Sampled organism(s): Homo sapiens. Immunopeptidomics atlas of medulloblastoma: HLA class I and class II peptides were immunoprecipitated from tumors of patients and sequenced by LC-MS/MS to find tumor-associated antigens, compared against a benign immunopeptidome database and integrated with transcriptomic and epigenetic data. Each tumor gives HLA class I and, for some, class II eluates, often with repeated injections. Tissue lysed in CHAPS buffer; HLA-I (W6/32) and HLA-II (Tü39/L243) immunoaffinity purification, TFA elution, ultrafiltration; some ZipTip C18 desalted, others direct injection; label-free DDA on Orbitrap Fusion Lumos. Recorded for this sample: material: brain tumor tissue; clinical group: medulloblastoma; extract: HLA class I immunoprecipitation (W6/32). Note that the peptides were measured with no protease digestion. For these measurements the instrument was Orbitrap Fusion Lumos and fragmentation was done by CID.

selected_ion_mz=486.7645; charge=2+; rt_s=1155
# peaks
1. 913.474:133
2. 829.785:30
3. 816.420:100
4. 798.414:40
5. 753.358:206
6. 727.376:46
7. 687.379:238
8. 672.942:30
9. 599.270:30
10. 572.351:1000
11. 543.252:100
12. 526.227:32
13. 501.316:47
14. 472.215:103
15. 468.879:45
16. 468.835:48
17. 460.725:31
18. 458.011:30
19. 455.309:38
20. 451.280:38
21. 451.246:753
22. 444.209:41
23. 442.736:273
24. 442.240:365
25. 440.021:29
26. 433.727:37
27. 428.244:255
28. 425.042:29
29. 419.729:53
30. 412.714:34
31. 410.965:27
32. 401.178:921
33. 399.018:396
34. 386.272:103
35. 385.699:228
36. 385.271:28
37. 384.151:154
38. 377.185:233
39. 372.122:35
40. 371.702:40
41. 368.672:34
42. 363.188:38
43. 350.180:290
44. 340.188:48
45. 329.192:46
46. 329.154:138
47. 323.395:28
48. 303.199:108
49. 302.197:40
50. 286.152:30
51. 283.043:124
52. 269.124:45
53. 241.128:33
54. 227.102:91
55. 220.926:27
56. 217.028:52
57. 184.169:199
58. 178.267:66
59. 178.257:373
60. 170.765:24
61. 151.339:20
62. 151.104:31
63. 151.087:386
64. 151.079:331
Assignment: REDAARAIA
Posterior probability: 99%
Alternatives: none
PTMs: none
Calculated monoisotopic mass: 971.5148 Da
Precursor mass error: -0.4 ppm
Cleavages seen: 8 of 8
Measured neutral mass: 971.514 Da
Assigned peaks: 572.351 -> y6; 401.178 -> b3; 442.240 -> b8++; 350.180 -> b6++; 687.379 -> y7; 377.185 -> b7-NH3++; 385.699 -> b7++; 753.358 -> b7-NH3; 384.151 -> b3-NH3; 472.215 -> b4; 816.420 -> y8; 543.252 -> b5; 501.316 -> y5; 269.124 -> b2-NH3; 798.414 -> y8-H2O; 433.727 -> b8-NH3++; 526.227 -> b5-NH3; 286.152 -> b2